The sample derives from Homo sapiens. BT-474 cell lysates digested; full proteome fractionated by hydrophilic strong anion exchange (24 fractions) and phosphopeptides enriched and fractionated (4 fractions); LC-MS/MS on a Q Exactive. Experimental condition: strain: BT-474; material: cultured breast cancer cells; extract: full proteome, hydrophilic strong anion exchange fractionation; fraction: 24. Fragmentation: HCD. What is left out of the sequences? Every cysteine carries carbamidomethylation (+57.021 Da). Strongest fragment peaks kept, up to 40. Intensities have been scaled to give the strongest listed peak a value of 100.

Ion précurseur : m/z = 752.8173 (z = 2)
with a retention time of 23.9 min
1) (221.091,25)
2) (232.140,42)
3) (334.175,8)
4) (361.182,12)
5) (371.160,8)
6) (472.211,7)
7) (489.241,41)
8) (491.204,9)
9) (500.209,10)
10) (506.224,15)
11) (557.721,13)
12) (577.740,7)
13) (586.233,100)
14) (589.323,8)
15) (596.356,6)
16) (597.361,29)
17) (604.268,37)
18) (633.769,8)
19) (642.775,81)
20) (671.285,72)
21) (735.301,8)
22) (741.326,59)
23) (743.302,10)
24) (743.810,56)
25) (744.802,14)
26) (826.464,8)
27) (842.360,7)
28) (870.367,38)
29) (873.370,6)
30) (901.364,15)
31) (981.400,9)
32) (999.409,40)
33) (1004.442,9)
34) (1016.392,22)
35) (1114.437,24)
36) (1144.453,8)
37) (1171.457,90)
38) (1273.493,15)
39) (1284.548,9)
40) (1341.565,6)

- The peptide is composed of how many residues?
  13 residues long.

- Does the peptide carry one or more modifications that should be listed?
  The answer is no.

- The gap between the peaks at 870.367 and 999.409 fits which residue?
  gap=129.042; residue=glutamate (E); residue mass=129.043

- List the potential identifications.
  YGIGDEEHDQEGR (firm, 99%)

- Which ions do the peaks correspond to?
  586.233 y10++ | 1171.457 y10 | 642.775 y11++ | 671.285 y12++ | 741.326 y6 | 743.810 precursor-H2O++ | 232.140 y2 | 489.241 y4 | 999.409 y8 | 870.367 y7 | 604.268 y5 | 221.091 b2 | 1114.437 y9 | 1016.392 b9 | 506.224 b5 | 1273.493 b11 | 901.364 b8 | 557.721 y9++ | 361.182 y3 | 500.209 y8++ | 491.204 y8-H2O++ | 1284.548 y11 | 981.400 y8-H2O | 633.769 y11-H2O++ | 1144.453 b10 | 334.175 b3 | 472.211 y4-NH3 | 873.370 a8 | 1341.565 y12

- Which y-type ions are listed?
  y2, y3, y4, y5, y6, y7, y8, y9, y10, y11 and y12.

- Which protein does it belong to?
  DNA repair nuclease/redox regulator APEX1 (APEX1, P27695), residues 144 to 156.

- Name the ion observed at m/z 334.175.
  The peak at m/z 334.175 belongs to b3, i.e. the first 3 residues (YGI), charge 1+.

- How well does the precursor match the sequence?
  The error is -1.7 ppm relative to the theoretical m/z of 752.8186.